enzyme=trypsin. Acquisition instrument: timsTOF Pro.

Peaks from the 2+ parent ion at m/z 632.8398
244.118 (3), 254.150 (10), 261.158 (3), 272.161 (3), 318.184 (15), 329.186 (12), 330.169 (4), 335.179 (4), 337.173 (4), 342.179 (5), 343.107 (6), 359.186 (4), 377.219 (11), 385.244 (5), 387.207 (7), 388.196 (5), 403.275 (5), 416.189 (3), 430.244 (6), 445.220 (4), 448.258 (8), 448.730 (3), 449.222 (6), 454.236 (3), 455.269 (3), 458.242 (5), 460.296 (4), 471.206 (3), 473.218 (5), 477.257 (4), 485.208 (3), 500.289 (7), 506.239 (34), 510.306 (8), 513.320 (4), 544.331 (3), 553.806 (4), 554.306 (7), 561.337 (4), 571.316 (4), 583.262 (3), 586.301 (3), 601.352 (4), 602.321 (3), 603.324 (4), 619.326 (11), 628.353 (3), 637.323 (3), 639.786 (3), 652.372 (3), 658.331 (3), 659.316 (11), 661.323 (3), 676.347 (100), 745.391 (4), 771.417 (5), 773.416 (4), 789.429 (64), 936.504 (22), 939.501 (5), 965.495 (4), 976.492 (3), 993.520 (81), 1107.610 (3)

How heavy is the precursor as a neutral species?
Applying (m/z − 1.00728) × 2 yields 1263.665 Da.

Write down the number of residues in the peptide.
It contains 13 residues.

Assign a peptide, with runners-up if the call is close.
ASIGFLGLGNMGK
ID confidence: 99%

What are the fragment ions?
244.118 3 ?
254.150 10 b3-H2O
261.158 3 internal FL
272.161 3 b3
318.184 15 internal IGF
329.186 12 b4
330.169 4 y7-NH3²⁺
335.179 4 y3
337.173 4 ?
342.179 5 internal GLGN
343.107 6 ?
359.186 4 ?
377.219 11 ?
385.244 5 ?
387.207 7 ?
388.196 5 ?
403.275 5 ?
416.189 3 ?
430.244 6 ?
445.220 4 ?
448.258 8 ?
448.730 3 ?
449.222 6 y4
454.236 3 ?
455.269 3 ?
458.242 5 b5-H2O
460.296 4 ?
471.206 3 ?
473.218 5 ?
477.257 4 ?
485.208 3 ?
500.289 7 ?
506.239 34 y5
510.306 8 ?
513.320 4 ?
544.331 3 ?
553.806 4 y11²⁺
554.306 7 ?
561.337 4 ?
571.316 4 b6-H2O
583.262 3 ?
586.301 3 ?
601.352 4 ?
602.321 3 ?
603.324 4 ?
619.326 11 y6
628.353 3 b7-H2O
637.323 3 ?
639.786 3 ?
652.372 3 ?
658.331 3 ?
659.316 11 y7-NH3
661.323 3 ?
676.347 100 y7
745.391 4 ?
771.417 5 ?
773.416 4 ?
789.429 64 y8
936.504 22 y9
939.501 5 ?
965.495 4 ?
976.492 3 y10-NH3
993.520 81 y10
1107.610 3 ?

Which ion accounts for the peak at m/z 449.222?
The peak at m/z 449.222 is y4: the last 4 residues (NMGK), charge 1+.

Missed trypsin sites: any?
None were missed.

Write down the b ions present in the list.
b3 and b4.